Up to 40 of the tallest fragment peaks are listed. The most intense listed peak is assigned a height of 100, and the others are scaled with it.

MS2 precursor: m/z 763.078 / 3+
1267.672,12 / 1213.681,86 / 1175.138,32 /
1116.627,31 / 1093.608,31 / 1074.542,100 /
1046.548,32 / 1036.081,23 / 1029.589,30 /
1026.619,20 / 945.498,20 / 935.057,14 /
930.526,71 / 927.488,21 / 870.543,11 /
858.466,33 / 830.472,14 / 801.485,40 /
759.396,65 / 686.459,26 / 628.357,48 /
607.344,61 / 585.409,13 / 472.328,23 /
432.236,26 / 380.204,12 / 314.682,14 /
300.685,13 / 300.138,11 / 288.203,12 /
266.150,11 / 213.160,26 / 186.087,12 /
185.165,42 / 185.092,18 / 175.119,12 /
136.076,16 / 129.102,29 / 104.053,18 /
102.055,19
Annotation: Imm-E (102.055) | Imm-M (104.053) | y1 (175.119) | int(PS) (185.092) | y2 (288.203) | b5++ (314.682) | b6++ (380.204) | b3 (432.236) | y4 (472.328) | y5 (585.409) | y11++ (607.344) | b5 (628.357) | y6 (686.459) | b6 (759.396) | y7 (801.485) | a7 (830.472) | b7 (858.466) | b8-H2O (927.488) | y8 (930.526) | b8 (945.498) | y9 (1029.589) | a9 (1046.548) | b9 (1074.542) | y10 (1116.627) | y11 (1213.681)
First choice: RFQPVMVSEPSVEDTIAILR
P(correct): 0.99
Competing matches: n/a
Modifications: none | Monoisotopic mass: 2286.2042 Da | Cleavages seen: 15 of 19 | From protein: Chaperone protein ClpB (clpB, B2UQD4) | Protein positions: 331-350 | Neutral mass: 2286.212 Da | Residues whose order the peaks leave open: R1-Q3, P4-V5, A17-I18

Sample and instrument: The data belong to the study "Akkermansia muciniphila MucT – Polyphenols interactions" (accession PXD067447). The sample under study is from Akkermansia muciniphila ATCC BAA-835. Experimental condition: strain: MucT (ATCC BAA-835); material: cells; medium: basal medium; treatment: vehicle control; time: 21 h. Proteins were cut into peptides with trypsin. Fragmentation by HCD; spectra measured on Orbitrap Exploris 480.